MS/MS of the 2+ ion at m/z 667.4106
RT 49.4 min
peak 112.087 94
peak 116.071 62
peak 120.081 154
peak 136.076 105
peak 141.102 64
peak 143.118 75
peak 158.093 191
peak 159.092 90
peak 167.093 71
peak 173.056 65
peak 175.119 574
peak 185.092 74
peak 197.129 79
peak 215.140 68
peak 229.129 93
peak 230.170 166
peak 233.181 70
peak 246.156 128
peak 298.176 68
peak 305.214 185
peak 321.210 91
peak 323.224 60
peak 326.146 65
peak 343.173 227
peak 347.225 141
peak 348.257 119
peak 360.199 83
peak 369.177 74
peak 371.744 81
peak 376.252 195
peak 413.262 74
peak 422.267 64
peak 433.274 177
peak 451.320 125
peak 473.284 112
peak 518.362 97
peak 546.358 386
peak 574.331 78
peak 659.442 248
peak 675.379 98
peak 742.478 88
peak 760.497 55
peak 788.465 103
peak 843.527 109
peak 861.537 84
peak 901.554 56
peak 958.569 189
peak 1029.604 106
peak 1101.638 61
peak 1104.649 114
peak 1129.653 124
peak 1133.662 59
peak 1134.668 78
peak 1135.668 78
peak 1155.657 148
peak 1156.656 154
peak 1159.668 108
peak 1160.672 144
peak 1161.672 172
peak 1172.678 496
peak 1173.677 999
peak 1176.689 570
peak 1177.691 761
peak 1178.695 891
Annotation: y1 +R at 175.119, y2 +A at 246.156, y3 +N at 360.199, y4 +L at 473.284, y5 +T at 574.331, y6 +T at 675.379, y7 +L at 788.465, y8 +I at 901.554, y9 +G at 958.569, b1 +(tmtpro)-A at 376.252, b2 +G at 433.274, b3 +I at 546.358, b4 +L at 659.442, b5 +T at 760.497, b6 +T at 861.537, y1-NH3 at 158.093, y2-NH3 at 229.129, y3-NH3 at 343.173, b5-H2O at 742.478, b6-H2O at 843.527, a1 at 348.257, a3 at 518.362, R-NH3 immonium at 112.087, intact tag at 305.214
Proposed peptide: (tmtpro)-AGILTTLNAR - 99%
PTMs: a TMTpro tag on the N-terminus
Formula: C52[13C]7H105N15[15N]2O17
Theoretical neutral mass: 1332.8050 Da
Precursor mass error: +1.2 ppm
Matched intensity: 35%
Protein's organism: Homo sapiens
Order taken from the database: none

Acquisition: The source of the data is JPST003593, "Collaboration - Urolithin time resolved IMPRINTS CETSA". The sample is from Homo sapiens. Sample details: strain: HEK293; material: cells; fraction: 18. Proteins were digested with trypsin. Precursors were fragmented using HCD; instrument: Q Exactive.